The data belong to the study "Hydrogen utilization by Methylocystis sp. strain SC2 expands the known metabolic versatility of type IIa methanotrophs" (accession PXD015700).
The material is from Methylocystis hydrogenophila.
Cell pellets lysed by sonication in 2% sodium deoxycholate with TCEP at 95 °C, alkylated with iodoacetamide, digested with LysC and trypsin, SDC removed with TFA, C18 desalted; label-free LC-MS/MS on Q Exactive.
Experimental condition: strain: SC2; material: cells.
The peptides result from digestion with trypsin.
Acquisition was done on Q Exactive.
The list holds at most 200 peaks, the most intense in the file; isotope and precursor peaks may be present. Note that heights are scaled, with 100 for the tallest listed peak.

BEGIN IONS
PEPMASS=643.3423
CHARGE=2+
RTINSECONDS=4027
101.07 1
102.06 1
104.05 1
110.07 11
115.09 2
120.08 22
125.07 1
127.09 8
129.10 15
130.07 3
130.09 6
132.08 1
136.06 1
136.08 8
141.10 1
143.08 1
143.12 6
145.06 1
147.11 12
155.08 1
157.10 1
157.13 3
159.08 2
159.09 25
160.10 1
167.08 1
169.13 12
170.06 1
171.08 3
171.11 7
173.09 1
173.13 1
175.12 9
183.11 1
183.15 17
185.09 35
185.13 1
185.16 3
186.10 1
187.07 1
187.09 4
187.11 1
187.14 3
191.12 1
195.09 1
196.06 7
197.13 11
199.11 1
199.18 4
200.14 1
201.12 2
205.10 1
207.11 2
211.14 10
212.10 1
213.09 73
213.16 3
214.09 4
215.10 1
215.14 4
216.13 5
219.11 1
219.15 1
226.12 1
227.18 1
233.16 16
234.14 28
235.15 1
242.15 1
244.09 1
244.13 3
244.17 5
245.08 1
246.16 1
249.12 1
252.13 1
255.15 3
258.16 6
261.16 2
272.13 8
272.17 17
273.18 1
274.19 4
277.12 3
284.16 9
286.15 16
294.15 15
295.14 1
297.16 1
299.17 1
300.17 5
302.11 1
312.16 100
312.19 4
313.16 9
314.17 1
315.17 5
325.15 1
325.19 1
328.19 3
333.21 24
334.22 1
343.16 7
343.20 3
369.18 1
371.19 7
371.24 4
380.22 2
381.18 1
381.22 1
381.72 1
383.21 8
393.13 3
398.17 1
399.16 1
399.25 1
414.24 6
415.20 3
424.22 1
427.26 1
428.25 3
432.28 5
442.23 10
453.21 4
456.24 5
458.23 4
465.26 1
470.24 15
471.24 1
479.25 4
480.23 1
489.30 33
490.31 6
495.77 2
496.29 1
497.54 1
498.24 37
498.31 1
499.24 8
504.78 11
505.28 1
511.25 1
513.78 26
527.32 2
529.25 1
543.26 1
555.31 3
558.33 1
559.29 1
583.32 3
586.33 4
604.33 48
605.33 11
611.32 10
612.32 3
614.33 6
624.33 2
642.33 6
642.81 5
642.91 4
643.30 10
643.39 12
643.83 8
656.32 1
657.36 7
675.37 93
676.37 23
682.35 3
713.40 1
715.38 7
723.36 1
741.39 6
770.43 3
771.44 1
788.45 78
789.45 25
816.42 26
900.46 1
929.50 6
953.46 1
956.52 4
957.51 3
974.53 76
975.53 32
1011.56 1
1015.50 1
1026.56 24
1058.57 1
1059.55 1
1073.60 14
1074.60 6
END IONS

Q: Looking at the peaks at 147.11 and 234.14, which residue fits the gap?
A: The match is serine (S): gap 87.03, residue mass 87.03.

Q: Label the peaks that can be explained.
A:
147.11  y1+
234.14  y2+
333.21  y3+
432.28  y4+
489.30  y5+
604.33  y6+
675.37  y7+
788.45  y8+
974.53  y9+
1073.60  y10+
213.09  b2+
312.16  b3+
498.24  b4+
611.32  b5+
682.35  b6+
129.10  y1-H2O+
130.09  y1-NH3+
216.13  y2-H2O+
586.33  y6-H2O+
770.43  y8-H2O+
956.52  y9-H2O+
479.25  y9-NH3++
294.15  b3-H2O+
480.23  b4-H2O+
185.09  a2+
284.16  a3+
470.24  a4+
583.32  a5+
157.10  internal-GV
157.13  internal-IA-CO
159.08  internal-AD-CO
169.13  internal-PV-CO
185.13  internal-IA
187.07  internal-AD
187.11  internal-VS
197.13  internal-PV
244.09  internal-ADG
258.16  internal-VW-CO
272.13  internal-DGV
272.17  internal-WI-CO
286.15  internal-VW
300.17  internal-WI
343.16  internal-ADGV
343.20  internal-GVVS
371.19  internal-DGVV
383.21  internal-PVW
159.09  Imm-W
160.10  Imm-W isotope
186.10  a2+ isotope
214.09  b2+ isotope
235.15  y2+ isotope
273.18  internal-WI-CO isotope
313.16  b3+ isotope
334.22  y3+ isotope
471.24  a4+ isotope
490.31  y5+ isotope
499.24  b4+ isotope
605.33  y6+ isotope
612.32  b5+ isotope
676.37  y7+ isotope
771.44  y8-H2O+ isotope
789.45  y8+ isotope
957.51  y9-H2O+ isotope
975.53  y9+ isotope
1074.60  y10+ isotope

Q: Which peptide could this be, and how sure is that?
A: DPVWIADGVVSK 0.99

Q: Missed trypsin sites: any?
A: No, none.

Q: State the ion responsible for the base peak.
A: m/z 312.16 is assigned as b3+, that is, the first 3 residues (DPV), charge 1+.

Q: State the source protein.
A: Heme biosynthesis protein HemY (F7D13_09305, A0ABX6EHG0, Methylocystis rosea), residues 394 to 405; it is shared, with other genes numbering 1.